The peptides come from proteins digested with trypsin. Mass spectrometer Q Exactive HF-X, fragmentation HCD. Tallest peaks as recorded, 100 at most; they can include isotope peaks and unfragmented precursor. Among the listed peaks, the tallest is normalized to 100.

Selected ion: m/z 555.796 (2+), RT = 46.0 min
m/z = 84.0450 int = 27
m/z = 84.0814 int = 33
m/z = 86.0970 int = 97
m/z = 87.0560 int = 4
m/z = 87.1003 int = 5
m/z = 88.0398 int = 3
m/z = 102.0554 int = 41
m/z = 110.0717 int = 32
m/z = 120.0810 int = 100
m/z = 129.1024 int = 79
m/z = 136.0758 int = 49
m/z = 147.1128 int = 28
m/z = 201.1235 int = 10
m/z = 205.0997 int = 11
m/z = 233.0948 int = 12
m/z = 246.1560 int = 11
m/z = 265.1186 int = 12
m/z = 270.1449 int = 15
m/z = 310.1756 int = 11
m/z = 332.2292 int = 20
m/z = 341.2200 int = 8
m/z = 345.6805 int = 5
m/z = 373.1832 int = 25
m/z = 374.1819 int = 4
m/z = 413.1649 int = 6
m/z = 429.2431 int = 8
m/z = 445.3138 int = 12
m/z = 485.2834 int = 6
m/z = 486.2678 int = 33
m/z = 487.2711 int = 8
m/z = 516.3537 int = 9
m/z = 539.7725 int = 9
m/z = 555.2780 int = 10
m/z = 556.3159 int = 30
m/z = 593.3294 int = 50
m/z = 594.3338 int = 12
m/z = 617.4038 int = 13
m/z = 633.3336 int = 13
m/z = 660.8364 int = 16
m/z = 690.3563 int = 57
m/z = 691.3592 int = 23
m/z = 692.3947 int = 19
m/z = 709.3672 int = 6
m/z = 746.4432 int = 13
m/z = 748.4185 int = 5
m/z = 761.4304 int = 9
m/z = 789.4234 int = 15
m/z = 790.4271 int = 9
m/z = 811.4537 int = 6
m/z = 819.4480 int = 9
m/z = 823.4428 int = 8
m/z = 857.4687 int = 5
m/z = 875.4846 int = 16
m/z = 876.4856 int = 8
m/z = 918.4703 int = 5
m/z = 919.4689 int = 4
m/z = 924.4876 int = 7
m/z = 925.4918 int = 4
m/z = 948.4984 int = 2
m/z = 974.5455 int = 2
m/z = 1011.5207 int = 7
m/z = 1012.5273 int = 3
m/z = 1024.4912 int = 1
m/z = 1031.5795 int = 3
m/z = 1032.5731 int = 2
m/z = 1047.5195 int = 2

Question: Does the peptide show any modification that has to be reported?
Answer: No, there is none to report.

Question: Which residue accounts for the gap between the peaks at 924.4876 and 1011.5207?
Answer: It works out to 87.0331, which fits serine (S) (residue mass 87.0320).

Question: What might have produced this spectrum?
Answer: VSTMVPSVYK
Confidence: high
Other candidates: none in contention

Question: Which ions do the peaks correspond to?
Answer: 129.10 y1-H2O; 593.33 y5; 136.08 Y immonium; 84.08 K-NH3 immonium; 147.11 y1; 692.39 y6; 270.14 b3-H2O; 594.33 y5 13C; 310.18 y2; 823.44 y7; 924.49 y8; 1011.52 y9; 925.49 y8 13C; 1012.53 y9 13C
Further peaks fit a co-eluting peptide: RTDIFGVEETAIGKK, 3+, precursor 555.31. Ions: 332.23 y3; 373.18 b3; 445.31 y4; 486.27 b4; 516.35 y5; 633.33 b5; 690.36 b6; 746.44 y7; 789.42 b7; 875.48 y8; 918.47 b8; 974.55 y9; 1031.58 y10